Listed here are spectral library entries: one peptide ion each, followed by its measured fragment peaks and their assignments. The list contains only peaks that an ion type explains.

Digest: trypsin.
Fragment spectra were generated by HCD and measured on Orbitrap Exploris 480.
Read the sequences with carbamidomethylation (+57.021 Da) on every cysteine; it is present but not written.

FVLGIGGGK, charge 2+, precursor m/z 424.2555
120.08 = 100 Imm-F
129.10 = 7 y(1)-18
130.09 = 3 y(1)-17
143.12 = 4 int LG-28
147.11 = 5 y(1)
171.11 = 2 int LG
185.17 = 1 int VL-28
186.12 = 2 y(2)-18
204.13 = 7 y(2)
213.16 = 2 int VL
219.15 = 72 a(2)
228.13 = 1 int GIG
243.15 = 1 y(3)-18
247.14 = 17 b(2)
261.16 = 11 y(3)
285.16 = 3 int GIGG
300.17 = 1 y(4)-18
318.18 = 31 y(4)
431.26 = 10 y(5)
488.28 = 33 y(6)
601.37 = 59 y(7)
700.44 = 7 y(8)
Match confidence: almost certain

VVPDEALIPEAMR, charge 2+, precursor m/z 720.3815
157.13 = 5 int AL-28
169.13 = 2 int VP-28
171.15 = 24 a(2)
175.12 = 12 y(1)
183.15 = 3 int IP-28
185.09 = 11 int PD-28
185.13 = 6 int AL
197.13 = 2 int VP
199.14 = 9 b(2)
201.09 = 4 int EA
211.14 = 2 int IP
213.09 = 29 int PD
227.18 = 2 int LI
245.08 = 2 int DE
298.14 = 2 int PEA
306.16 = 2 y(2)
314.17 = 2 int EAL
316.11 = 7 int DEA
342.13 = 29 int PDE
377.20 = 8 y(3)
413.17 = 30 int PDEA
429.20 = 3 int DEAL
506.24 = 2 y(4)
526.25 = 32 int PDEAL
586.26 = 5 y(5)-17
603.29 = 100 y(5)
621.31 = 9 y(11)^2
639.34 = 8 int PDEALI
716.38 = 44 y(6)
829.46 = 36 y(7)
900.50 = 25 y(8)
1011.53 = 4 y(9)-18
1029.54 = 22 y(9)
1144.57 = 26 y(10)
1241.62 = 34 y(11)
Match confidence: almost certain